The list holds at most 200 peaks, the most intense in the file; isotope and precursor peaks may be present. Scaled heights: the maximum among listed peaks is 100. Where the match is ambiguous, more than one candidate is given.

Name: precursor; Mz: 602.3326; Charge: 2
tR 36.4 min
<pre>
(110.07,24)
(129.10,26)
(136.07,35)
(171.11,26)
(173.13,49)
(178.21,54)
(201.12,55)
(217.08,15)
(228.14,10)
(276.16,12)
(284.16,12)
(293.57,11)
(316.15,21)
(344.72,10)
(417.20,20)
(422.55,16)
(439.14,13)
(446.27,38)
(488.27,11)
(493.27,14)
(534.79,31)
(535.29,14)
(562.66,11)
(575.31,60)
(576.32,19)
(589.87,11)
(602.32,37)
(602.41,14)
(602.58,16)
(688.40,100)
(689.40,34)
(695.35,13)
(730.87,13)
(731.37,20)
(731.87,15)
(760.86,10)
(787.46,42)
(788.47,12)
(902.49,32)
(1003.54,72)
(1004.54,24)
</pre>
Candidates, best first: {"VTTDVLETVAR": "99%"}
Formula: C51H90N14O19 | Bond coverage: 6 of 10 | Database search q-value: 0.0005 | Observed mass: 1202.651 Da
Ions assigned:
- 446.27: y4
- 575.31: y5
- 688.40: y6
- 787.46: y7
- 902.49: y8
- 1003.54: y9
- 201.12: b2
- 417.20: b4
- 228.14: y2-H2O
- 493.27: y9-H2O^2
- 284.16: b3-H2O
- 173.13: a2
- 171.11: internal VA
- 217.08: internal TD
- 316.15: internal TDV
- 576.32: y5 13C
- 689.40: y6 13C
- 788.47: y7 13C
- 1004.54: y9 13C

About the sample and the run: The sample was prepared from Mycolicibacterium smegmatis. Recorded for this sample: material: cells; genotype: CarD-FLAG; treatment: anhydrotetracycline induction; dose: 1 ng/mL anhydrotetracycline; time: stationary phase (24 h); medium: Middlebrook 7H9 with 0.2% glycerol and 0.05% Tween 80; extract: anti-FLAG immunoprecipitation eluate. The proteins had been digested by trypsin. Instrument: Orbitrap Fusion Lumos; fragmentation: HCD.